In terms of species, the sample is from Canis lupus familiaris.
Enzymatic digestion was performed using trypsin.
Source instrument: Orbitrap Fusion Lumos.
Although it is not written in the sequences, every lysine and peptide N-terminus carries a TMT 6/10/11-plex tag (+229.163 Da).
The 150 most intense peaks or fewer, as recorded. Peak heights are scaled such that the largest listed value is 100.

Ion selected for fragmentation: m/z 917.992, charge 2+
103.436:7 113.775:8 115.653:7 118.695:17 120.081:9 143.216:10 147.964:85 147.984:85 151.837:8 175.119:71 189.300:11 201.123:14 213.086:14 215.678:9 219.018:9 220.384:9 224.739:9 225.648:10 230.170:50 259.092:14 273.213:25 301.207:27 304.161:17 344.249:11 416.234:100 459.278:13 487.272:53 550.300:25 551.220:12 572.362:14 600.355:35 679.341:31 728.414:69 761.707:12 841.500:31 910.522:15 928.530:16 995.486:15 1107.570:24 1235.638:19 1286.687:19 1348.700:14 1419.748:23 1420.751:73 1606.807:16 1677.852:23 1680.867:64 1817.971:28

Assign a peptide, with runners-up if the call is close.
1) ADALQLSVEEFVER (confidence 99%)

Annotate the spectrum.
immonium F 120.081
y1 175.119
int. LS 201.123
intact tag 230.170
int. EE 259.092
a1 273.213
b1 301.207
y2 304.161
b2 416.234
a3 459.278
b3 487.272
y4 550.300
a4 572.362
b4 600.355
y5 679.341
b5 728.414
b6 841.500
b7-H2O 910.522
b7 928.530
y9 1107.570
y10 1235.638
y11 1348.700
y12 1419.748